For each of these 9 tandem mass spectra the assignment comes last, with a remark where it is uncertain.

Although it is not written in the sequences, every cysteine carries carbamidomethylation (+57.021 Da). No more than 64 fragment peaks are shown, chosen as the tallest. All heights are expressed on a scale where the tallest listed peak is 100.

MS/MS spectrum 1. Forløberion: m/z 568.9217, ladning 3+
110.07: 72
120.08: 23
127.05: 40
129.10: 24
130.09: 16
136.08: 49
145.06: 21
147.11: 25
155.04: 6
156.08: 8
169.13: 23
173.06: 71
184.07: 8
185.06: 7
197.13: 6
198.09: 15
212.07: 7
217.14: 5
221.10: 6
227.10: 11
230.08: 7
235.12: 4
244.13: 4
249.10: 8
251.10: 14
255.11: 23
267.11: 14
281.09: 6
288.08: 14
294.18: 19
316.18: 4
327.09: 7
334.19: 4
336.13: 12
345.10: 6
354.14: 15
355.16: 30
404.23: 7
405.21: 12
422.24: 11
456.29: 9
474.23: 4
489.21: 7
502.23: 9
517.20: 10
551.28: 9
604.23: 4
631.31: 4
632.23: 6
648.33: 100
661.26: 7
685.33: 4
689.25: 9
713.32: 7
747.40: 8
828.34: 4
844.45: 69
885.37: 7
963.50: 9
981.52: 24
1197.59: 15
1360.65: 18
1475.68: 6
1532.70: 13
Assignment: GN(deam)GDYSEHPVPEQFK, probable, 95%
Precursor error: +0.3 ppm
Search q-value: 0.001
Identified fragments: 110.07 -> immonium H | 120.08 -> immonium F | 129.10 -> y1-H2O | 130.09 -> y1-NH3 | 136.08 -> immonium Y | 145.06 -> a2 | 147.11 -> y1 | 155.04 -> b2-H2O | 169.13 -> internal PV-CO | 173.06 -> b2 | 197.13 -> internal PV | 212.07 -> b3-H2O | 227.10 -> internal PE | 230.08 -> b3 | 235.12 -> internal HP | 249.10 -> internal EH-H2O | 251.10 -> internal YS | 267.11 -> internal EH | 288.08 -> internal N(deam)GD | 294.18 -> y2 | 327.09 -> b4-H2O | 334.19 -> internal HPV | 336.13 -> internal SEH-H2O | 345.10 -> b4 | 354.14 -> internal SEH | 355.16 -> internal PEQ | 404.23 -> y3-H2O | 405.21 -> y3-NH3 | 422.24 -> y3 | 502.23 -> internal PEQF | 517.20 -> internal YSEH | 551.28 -> y4 | 631.31 -> y5-NH3 | 648.33 -> y5 | 747.40 -> y6 | 844.45 -> y7 | 963.50 -> y8-H2O | 981.52 -> y8 | 1197.59 -> y10 | 1360.65 -> y11 | 1475.68 -> y12 | 1532.70 -> y13

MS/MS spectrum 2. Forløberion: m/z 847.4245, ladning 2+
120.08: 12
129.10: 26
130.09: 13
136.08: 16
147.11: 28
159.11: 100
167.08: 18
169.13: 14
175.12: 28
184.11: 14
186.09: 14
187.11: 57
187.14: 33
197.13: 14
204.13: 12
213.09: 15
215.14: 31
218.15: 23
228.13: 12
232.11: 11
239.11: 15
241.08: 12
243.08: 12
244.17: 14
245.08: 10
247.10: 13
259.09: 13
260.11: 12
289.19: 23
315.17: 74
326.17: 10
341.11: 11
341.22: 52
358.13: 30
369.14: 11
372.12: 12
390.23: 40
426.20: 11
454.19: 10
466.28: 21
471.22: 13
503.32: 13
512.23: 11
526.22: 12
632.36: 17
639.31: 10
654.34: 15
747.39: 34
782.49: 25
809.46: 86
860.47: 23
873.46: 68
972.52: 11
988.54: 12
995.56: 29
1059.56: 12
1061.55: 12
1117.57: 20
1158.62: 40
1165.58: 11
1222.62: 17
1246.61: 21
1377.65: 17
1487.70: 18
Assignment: SVQMEEQIDELTAAK via the M+2 peak, probable, 90%
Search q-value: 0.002
Identified fragments: 129.10 -> y1-H2O | 130.09 -> y1-NH3 | 147.11 -> y1 | 159.11 -> a2 | 187.11 -> b2 | 218.15 -> y2 | 289.19 -> y3 | 315.17 -> b3 | 390.23 -> y4 | 503.32 -> y5 | 632.36 -> y6 | 747.39 -> y7 | 860.47 -> y8 | 988.54 -> y9 | 1117.57 -> y10 | 1246.61 -> y11 | 1377.65 -> y12 | 1487.70 -> y13-H2O

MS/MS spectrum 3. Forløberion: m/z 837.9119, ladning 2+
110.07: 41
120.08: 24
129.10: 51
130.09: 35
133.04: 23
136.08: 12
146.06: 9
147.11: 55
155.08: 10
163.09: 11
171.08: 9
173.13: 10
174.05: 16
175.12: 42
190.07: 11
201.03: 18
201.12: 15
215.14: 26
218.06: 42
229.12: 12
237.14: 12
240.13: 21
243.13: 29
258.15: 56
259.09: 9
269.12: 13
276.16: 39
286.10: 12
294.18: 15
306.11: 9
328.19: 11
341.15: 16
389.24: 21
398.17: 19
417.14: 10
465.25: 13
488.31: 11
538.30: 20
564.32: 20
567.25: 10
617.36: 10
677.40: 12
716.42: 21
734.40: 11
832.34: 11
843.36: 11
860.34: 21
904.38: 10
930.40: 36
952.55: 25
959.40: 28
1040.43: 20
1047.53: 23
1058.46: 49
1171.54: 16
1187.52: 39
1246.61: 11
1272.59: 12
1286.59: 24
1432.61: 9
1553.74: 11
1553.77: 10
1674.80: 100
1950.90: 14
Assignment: GCW(kyn)DSIHVVEVIEK, probable, 85%; or something else, outside chance, 15%
Precursor error: +0.6 ppm
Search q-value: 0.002
Identified fragments: 110.07 -> immonium H | 129.10 -> y1-H2O | 130.09 -> y1-NH3 | 133.04 -> immonium C(cam) | 147.11 -> y1 | 190.07 -> a2 | 218.06 -> b2 | 258.15 -> y2-H2O | 276.16 -> y2 | 328.19 -> internal VVE | 389.24 -> y3 | 465.25 -> internal HVVE | 488.31 -> y4 | 716.42 -> y6 | 832.34 -> a7 | 860.34 -> b7 | 952.55 -> y8 | 959.40 -> b8 | 1187.52 -> b10 | 1286.59 -> b11

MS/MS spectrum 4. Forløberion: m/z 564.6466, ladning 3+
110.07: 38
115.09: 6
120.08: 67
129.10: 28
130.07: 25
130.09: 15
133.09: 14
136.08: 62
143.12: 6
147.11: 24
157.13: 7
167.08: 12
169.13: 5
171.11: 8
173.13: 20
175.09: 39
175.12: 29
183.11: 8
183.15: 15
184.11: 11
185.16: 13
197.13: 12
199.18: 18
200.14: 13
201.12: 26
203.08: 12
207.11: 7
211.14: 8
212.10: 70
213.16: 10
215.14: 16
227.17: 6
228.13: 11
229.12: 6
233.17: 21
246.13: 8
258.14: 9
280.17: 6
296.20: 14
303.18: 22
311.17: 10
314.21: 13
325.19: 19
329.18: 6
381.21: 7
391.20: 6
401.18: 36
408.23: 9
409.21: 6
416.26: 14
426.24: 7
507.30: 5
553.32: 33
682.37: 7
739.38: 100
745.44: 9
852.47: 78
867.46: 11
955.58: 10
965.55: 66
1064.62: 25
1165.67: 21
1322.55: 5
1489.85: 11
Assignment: MAPNLTVLIGEHIGAR, secure, 99%
Precursor error: -0.5 ppm
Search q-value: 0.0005
Cleavage: one end was not made by the enzyme
Identified fragments: 110.07 -> immonium H | 175.09 -> a2 | 175.12 -> y1 | 203.08 -> b2 | 296.20 -> internal LTV-H2O | 303.18 -> y3 | 311.17 -> internal NLT-H2O | 314.21 -> internal LTV | 325.19 -> internal PNL | 329.18 -> internal NLT | 416.26 -> y4 | 426.24 -> internal PNLT | 553.32 -> y5 | 682.37 -> y6 | 739.38 -> y7 | 852.47 -> y8 | 965.55 -> y9 | 1064.62 -> y10 | 1165.67 -> y11 | 1489.85 -> y14

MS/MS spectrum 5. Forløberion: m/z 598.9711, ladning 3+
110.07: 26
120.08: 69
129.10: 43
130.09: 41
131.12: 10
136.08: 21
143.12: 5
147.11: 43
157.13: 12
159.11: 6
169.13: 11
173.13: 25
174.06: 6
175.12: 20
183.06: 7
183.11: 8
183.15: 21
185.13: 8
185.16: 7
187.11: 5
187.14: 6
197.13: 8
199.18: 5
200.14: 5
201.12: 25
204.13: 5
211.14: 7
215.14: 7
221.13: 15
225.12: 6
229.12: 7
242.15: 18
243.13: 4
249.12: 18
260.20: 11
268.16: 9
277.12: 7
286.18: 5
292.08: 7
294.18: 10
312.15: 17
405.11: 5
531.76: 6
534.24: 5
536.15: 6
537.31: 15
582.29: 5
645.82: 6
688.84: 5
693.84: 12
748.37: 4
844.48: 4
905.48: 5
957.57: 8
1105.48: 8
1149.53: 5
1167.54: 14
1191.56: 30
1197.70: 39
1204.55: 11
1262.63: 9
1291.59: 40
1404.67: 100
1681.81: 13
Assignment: LSVNTIPGIEEVNMIK plus a calcium ion in place of two protons (+37.947 Da), site not determined, probable, 90%
Identified fragments: 129.10 -> y1-H2O | 130.09 -> y1-NH3 | 147.11 -> y1 | 173.13 -> a2 | 183.11 -> b2-H2O | 201.12 -> b2 | 260.20 -> y2 | 268.16 -> internal IPG | 1149.53 -> y10-H2O | 1167.54 -> y10 | 1191.56 -> b11 | 1404.67 -> b13 | 1681.81 -> y15

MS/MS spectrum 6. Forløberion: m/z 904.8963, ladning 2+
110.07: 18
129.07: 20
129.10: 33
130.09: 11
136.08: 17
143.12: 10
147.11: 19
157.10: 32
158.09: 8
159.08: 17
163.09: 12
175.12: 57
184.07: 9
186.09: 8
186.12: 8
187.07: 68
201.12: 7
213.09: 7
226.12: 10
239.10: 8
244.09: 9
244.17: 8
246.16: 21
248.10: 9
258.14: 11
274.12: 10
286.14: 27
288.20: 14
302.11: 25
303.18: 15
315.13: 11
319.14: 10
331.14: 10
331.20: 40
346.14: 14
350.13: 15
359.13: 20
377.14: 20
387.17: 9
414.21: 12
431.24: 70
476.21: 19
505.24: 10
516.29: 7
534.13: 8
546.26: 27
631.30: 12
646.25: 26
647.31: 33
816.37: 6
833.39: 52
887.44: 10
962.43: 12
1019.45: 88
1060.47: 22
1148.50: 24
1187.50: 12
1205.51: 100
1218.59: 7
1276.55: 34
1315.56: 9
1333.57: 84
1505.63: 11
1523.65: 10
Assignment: VGEW(kyn)GAGEGEWTDQQR, probable, 90%
Precursor error: +1.0 ppm
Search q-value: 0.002
Identified fragments: 129.07 -> internal GA | 129.10 -> a2 | 157.10 -> b2 | 158.09 -> y1-NH3 | 159.08 -> internal GE-CO | 175.12 -> y1 | 186.09 -> internal GAG | 187.07 -> internal GE | 244.09 -> internal DQ | 248.10 -> internal W(kyn)G | 258.14 -> a3 | 286.14 -> b3 | 303.18 -> y2 | 315.13 -> internal GAGE | 319.14 -> internal W(kyn)GA | 359.13 -> internal GEW(kyn)-H2O | 377.14 -> internal GEW(kyn) | 414.21 -> y3-NH3 | 431.24 -> y3 | 476.21 -> b4 | 546.26 -> y4 | 647.31 -> y5 | 816.37 -> y6-NH3 | 833.39 -> y6 | 962.43 -> y7 | 1019.45 -> y8 | 1148.50 -> y9 | 1187.50 -> y10-H2O | 1205.51 -> y10 | 1276.55 -> y11 | 1315.56 -> y12-H2O | 1333.57 -> y12 | 1505.63 -> y13-H2O | 1523.65 -> y13

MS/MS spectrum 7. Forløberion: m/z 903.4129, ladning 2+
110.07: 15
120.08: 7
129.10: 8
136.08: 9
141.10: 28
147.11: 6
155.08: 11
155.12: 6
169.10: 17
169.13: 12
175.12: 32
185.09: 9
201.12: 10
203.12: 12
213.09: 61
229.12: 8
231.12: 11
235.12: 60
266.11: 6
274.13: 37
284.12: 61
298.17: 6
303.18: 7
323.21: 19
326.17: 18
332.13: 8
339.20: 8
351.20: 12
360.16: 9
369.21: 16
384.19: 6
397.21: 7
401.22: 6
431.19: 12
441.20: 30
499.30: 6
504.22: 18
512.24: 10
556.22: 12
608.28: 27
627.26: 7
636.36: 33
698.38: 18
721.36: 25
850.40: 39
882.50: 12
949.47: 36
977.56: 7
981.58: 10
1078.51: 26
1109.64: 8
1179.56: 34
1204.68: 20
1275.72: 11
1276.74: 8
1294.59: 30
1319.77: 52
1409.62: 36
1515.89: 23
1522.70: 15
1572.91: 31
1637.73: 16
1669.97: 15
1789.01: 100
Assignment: APDLDDTEVEISW(diox)GAR, probable, 90%
Precursor error: -0.2 ppm
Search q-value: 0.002
Identified fragments: 141.10 -> a2 | 169.10 -> b2 | 175.12 -> y1 | 266.11 -> b3-H2O | 284.12 -> b3 | 303.18 -> y3 | 326.17 -> internal PDL | 369.21 -> a4 | 397.21 -> b4 | 441.20 -> internal PDLD | 504.22 -> y4-NH3 | 512.24 -> b5 | 556.22 -> internal PDLDD | 608.28 -> y5 | 627.26 -> b6 | 721.36 -> y6 | 850.40 -> y7 | 949.47 -> y8 | 1078.51 -> y9 | 1179.56 -> y10 | 1294.59 -> y11 | 1409.62 -> y12 | 1522.70 -> y13 | 1637.73 -> y14

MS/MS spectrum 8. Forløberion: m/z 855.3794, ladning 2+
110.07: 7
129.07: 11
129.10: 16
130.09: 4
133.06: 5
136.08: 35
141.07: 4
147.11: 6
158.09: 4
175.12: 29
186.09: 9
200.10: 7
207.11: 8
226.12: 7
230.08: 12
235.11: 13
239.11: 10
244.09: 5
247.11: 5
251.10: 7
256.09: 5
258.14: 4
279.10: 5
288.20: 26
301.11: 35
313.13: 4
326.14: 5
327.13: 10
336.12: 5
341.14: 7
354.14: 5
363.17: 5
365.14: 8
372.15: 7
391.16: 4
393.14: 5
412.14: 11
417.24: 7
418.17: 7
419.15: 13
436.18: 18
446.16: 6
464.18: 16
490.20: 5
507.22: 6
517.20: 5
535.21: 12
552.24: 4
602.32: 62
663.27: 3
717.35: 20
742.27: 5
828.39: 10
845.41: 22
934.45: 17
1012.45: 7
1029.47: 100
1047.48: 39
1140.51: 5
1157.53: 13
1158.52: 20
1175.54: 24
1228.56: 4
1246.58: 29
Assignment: AGGDYAQW(ox)QDGQEIR, probable, 90%
Precursor error: +0.1 ppm
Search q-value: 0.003
Taxon: Spodoptera frugiperda
Identified fragments: 129.07 -> b2 | 136.08 -> immonium Y | 158.09 -> a3 | 175.12 -> y1 | 186.09 -> b3 | 200.10 -> internal AQ | 207.11 -> internal YA-CO | 230.08 -> internal GGD | 235.11 -> internal YA | 244.09 -> internal QD | 251.10 -> internal DY-CO | 279.10 -> internal DY | 288.20 -> y2 | 301.11 -> b4 | 336.12 -> internal GDY | 363.17 -> internal YAQ | 393.14 -> internal GGDY | 417.24 -> y3 | 436.18 -> a5 | 446.16 -> b5-H2O | 464.18 -> b5 | 507.22 -> a6 | 517.20 -> b6-H2O | 535.21 -> b6 | 602.32 -> y5 | 663.27 -> b7 | 717.35 -> y6 | 828.39 -> y7-NH3 | 845.41 -> y7 | 1029.47 -> y8-H2O | 1047.48 -> y8 | 1157.53 -> y9-H2O | 1158.52 -> y9-NH3 | 1175.54 -> y9 | 1228.56 -> y10-H2O | 1246.58 -> y10

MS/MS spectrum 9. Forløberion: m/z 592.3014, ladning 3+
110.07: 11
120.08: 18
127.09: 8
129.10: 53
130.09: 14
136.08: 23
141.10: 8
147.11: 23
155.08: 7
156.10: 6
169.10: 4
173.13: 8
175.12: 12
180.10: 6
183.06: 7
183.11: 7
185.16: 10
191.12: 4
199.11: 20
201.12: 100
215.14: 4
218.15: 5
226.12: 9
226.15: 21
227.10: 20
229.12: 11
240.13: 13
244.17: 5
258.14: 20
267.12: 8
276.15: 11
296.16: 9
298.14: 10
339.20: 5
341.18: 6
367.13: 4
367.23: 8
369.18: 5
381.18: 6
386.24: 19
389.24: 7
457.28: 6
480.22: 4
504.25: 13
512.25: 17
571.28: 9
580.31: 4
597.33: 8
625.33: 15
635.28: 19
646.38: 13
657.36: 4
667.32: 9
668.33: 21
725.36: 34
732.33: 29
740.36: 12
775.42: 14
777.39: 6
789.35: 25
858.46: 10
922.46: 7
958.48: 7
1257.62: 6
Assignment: DIPKNGN(deam)IM(ox)EGSLLEK, favoured, 70%; or DIPKN(deam)GNIM(ox)EGSLLEK, outside chance, 30%
Same sequence; the site is what is uncertain.
Taxon: Spodoptera frugiperda
Identified fragments for the first candidate: 129.10 -> y1-H2O | 130.09 -> y1-NH3 | 147.11 -> y1 | 201.12 -> a2 | 229.12 -> b2 | 258.14 -> y2-H2O | 276.15 -> y2 | 389.24 -> y3 | 512.25 -> internal PKNGN(deam) | 597.33 -> a6 | 625.33 -> b6 | 646.38 -> y6 | 725.36 -> y13^2+ | 740.36 -> b7 | 775.42 -> y7 | 858.46 -> y8-CH4SO | 922.46 -> y8

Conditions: Species in the dataset: Spodoptera frugiperda and Trichoplusia ni. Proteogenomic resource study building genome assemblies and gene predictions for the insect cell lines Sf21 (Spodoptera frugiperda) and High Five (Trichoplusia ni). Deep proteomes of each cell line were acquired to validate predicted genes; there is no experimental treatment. Proteins were proteolysed with trypsin. Charge deconvolution was applied to those fragments whose charge was readable.